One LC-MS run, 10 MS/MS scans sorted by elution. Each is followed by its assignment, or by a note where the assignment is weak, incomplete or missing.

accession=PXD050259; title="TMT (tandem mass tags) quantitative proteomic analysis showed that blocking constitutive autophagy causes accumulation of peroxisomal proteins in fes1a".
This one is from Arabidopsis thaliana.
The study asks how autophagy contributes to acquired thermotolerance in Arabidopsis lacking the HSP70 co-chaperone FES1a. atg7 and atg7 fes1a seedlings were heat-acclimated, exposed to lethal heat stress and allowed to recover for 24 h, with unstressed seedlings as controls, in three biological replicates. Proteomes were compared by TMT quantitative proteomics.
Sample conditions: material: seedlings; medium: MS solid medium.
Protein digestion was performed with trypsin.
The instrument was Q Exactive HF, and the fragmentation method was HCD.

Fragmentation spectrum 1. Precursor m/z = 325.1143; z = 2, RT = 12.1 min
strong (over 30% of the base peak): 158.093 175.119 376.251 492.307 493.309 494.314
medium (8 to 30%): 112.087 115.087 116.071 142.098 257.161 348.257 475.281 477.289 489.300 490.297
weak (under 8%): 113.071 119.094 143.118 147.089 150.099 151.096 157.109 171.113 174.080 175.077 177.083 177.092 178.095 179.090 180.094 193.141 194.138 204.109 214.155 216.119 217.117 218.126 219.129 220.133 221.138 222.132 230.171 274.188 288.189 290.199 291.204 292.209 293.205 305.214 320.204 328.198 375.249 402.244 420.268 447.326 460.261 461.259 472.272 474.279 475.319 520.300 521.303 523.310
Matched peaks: nothing assigned
Potential peptides: no confident match
Measured neutral mass: 648.214 Da

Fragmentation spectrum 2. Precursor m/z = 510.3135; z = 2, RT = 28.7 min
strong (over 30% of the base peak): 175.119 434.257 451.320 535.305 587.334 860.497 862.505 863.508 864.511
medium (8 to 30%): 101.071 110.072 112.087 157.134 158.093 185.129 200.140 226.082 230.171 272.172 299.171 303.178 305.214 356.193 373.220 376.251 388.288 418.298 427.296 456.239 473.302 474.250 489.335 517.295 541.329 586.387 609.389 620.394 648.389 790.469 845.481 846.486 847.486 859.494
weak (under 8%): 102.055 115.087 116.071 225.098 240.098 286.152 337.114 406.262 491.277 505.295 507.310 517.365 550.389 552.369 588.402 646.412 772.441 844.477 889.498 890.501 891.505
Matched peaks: 175.119 [y1], 303.178 [y3], 376.251 [b1], 489.335 [b2], 588.402 [b3], 158.093 [y1-NH3], 286.152 [y3-NH3], 102.055 [imm(E)], 112.087 [imm(R-NH3)], 305.214 [cleaved tag]
Potential peptides:
  [+304.2071]-ALVEGAR | about even
Measured neutral mass: 1018.612 Da

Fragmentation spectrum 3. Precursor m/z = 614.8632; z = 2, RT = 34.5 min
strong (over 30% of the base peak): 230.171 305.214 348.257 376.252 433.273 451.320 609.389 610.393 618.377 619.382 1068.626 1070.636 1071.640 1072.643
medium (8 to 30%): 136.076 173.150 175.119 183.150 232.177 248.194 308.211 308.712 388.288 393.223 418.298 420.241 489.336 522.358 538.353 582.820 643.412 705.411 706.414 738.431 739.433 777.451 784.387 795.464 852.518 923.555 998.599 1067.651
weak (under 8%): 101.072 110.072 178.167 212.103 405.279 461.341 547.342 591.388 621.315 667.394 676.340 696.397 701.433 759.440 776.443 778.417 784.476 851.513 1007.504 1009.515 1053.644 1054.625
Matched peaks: nothing assigned
Potential peptides: not identified
Measured neutral mass: 1227.712 Da

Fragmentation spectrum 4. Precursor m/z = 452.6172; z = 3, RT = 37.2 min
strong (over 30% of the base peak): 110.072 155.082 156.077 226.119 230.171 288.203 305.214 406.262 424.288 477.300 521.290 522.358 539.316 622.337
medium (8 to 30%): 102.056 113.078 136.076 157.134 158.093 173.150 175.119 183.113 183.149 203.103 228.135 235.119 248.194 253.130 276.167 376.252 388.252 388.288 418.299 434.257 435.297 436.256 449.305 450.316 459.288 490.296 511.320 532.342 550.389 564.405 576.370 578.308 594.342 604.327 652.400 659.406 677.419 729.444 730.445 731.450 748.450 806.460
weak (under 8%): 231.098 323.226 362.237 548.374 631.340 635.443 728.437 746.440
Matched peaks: 550.389 [y2], 406.262 [b1], 477.300 [b2], 576.370 [b3], 677.419 [b4], 806.460 [b5], 459.288 [b2-H2O], 659.406 [b4-H2O], 449.305 [a2], 548.374 [a3], 102.056 [imm(E)], 305.214 [cleaved tag]
Potential peptides:
  [+304.2071]-TAVTEVK[+304.2071] | more likely than not
Measured neutral mass: 1354.830 Da

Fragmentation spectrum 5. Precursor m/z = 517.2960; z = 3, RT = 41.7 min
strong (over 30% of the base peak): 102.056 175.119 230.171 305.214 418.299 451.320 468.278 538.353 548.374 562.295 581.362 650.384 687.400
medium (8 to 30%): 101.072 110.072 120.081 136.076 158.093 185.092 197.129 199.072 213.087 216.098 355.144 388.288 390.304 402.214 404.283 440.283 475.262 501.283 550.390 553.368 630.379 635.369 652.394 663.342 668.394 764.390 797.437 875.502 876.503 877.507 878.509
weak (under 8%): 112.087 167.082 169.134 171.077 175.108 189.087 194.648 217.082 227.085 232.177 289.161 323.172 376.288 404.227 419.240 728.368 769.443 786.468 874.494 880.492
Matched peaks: 451.320 [y1], 538.353 [y2], 652.394 [y3], 468.278 [b1], 581.362 [b2], 668.394 [b3], 797.437 [b4], 635.369 [y3-NH3], 650.384 [b3-H2O], 440.283 [a1], 553.368 [a2], 769.443 [a4], 102.056 [imm(E)], 136.076 [imm(Y)], 305.214 [cleaved tag]
Potential peptides:
  [+304.2071]-YLSETNSK[+304.2071] | highly likely
Formula: C56[13C]14H114N12[15N]4O22; Explained intensity: 39%; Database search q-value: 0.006; Measured neutral mass: 1548.866 Da; Residues the ladder does not order: none

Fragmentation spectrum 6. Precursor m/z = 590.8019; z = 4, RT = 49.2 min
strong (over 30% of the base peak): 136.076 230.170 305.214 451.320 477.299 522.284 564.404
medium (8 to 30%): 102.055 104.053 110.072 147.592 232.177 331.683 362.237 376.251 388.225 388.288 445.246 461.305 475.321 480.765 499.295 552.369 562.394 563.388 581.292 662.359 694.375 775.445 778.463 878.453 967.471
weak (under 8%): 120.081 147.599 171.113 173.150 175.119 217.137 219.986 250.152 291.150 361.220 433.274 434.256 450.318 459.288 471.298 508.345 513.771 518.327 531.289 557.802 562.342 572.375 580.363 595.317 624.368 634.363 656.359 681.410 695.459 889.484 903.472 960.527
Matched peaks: nothing assigned
Potential peptides: unassigned
Measured neutral mass: 2359.178 Da

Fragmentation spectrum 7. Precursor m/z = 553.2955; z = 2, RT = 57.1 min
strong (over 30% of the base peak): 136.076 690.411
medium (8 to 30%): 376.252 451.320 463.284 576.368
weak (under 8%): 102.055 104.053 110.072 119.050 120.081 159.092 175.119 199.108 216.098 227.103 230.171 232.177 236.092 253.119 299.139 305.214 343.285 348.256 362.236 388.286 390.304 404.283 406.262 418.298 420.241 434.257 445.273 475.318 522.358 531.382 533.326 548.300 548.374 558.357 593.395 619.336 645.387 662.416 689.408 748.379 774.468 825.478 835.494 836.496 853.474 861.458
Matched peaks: 253.119 [y2], 376.252 [b1], 463.284 [b2], 576.368 [b3], 690.411 [b4], 853.474 [b5], 445.273 [b2-H2O], 558.357 [b3-H2O], 348.256 [a1], 548.374 [a3], 662.416 [a4], 825.478 [a5], 136.076 [imm(Y)], 305.214 [cleaved tag]
Potential peptides:
  [+304.2071]-ASLNYYA | about even
Measured neutral mass: 1104.576 Da

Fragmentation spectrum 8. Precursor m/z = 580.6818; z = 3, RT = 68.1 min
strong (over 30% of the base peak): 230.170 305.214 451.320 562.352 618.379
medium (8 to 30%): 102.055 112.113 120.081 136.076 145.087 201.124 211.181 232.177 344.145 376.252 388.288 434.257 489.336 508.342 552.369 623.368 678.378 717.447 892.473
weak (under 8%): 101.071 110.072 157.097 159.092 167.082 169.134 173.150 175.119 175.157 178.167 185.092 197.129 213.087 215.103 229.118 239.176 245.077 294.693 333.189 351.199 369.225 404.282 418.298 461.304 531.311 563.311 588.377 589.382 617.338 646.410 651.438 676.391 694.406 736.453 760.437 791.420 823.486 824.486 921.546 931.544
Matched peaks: nothing assigned
Potential peptides: unidentified
Measured neutral mass: 1739.024 Da

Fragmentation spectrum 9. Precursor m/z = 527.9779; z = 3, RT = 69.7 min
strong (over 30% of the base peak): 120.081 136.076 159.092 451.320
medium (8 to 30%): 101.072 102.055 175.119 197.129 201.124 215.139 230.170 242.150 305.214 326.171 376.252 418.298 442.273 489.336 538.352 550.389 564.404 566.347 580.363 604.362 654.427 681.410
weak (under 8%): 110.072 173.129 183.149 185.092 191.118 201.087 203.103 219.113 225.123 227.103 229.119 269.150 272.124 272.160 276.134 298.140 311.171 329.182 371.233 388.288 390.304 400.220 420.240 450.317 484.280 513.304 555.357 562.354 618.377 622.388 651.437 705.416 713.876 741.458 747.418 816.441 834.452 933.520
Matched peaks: nothing assigned
Potential peptides: no peptide assigned
Measured neutral mass: 1580.912 Da

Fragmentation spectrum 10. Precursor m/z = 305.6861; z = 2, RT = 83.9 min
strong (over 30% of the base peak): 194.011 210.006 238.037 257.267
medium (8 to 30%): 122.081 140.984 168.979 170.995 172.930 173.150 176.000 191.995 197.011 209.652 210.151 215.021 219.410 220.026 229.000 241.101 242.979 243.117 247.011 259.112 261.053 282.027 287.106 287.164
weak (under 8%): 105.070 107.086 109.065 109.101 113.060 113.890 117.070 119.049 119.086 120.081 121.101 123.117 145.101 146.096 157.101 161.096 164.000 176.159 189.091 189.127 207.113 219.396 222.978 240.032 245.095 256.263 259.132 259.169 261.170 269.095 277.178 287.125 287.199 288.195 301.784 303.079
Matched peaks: nothing assigned
Potential peptides: no peptide assigned
Measured neutral mass: 609.358 Da